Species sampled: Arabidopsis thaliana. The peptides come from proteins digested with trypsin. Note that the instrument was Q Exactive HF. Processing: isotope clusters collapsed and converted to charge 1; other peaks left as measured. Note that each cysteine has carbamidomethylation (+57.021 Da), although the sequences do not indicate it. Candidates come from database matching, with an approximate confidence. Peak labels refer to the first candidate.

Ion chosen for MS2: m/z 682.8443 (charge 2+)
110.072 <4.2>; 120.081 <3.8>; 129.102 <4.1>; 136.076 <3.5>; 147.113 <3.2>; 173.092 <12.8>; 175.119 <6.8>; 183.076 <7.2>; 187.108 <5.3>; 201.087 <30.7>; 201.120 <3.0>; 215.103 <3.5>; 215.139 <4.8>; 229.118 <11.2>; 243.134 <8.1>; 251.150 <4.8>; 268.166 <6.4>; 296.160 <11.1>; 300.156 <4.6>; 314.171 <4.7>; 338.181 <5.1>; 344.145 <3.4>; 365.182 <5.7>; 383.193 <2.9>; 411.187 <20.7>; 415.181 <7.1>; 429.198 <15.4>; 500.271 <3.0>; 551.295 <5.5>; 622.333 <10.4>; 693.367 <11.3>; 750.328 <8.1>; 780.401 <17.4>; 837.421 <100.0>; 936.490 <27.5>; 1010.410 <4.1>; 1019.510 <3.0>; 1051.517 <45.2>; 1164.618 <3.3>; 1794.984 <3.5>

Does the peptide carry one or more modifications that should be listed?
No, none to report.

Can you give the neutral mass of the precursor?
That works out to 1363.674 Da: (m/z − 1.00728) × 2.

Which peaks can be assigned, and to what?
175.12 → y1
338.18 → y2
551.30 → y4
622.33 → y5
693.37 → y6
780.40 → y7
837.42 → y8
936.49 → y9
1051.52 → y10
201.09 → b2
314.17 → b3
429.20 → b4
183.08 → b2-18
296.16 → b3-18
411.19 → b4-18
173.09 → a2
187.11 → internal-DV-28
215.10 → internal-DV
229.12 → internal-ID
300.16 → internal-AID
136.08 → imm. Y

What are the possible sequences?
EAIDVGSAANVYR - firm, 99%

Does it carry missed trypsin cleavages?
None present.

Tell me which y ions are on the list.
y1, y2, y4, y5, y6, y7, y8, y9 and y10.

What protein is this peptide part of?
tRNase Z TRZ3, mitochondrial (TRZ3, Q8VYS2), residues 803 to 815 (shared; other genes: 2).

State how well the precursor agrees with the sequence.
Since the calculated m/z is 682.8439, the error works out to +0.6 ppm.